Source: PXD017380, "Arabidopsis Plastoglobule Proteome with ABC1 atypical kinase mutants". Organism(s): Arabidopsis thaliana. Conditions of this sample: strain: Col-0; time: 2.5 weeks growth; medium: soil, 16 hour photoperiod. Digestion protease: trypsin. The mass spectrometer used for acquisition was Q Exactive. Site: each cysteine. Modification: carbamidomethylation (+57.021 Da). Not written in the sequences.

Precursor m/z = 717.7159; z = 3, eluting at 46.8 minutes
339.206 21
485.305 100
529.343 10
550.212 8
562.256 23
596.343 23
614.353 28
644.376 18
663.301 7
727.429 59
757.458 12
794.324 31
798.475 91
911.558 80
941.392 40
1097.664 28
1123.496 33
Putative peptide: YEVDTDAFLSVLALEPIQK
Certainty: 0.90
Modifications: none
Elemental formula: C99H155N21O32
Monoisotopic mass: 2150.1147 Da
Intensity explained: 78%
Fragment matches: y4+ at 485.305, y7+ at 798.475, y8+ at 911.558, b8+ at 941.392, b10-H2O+ at 1123.496, b7+ at 794.324, y10+ at 1097.664, y5+ at 614.353, y5-H2O+ at 596.343, internal PIQ at 339.206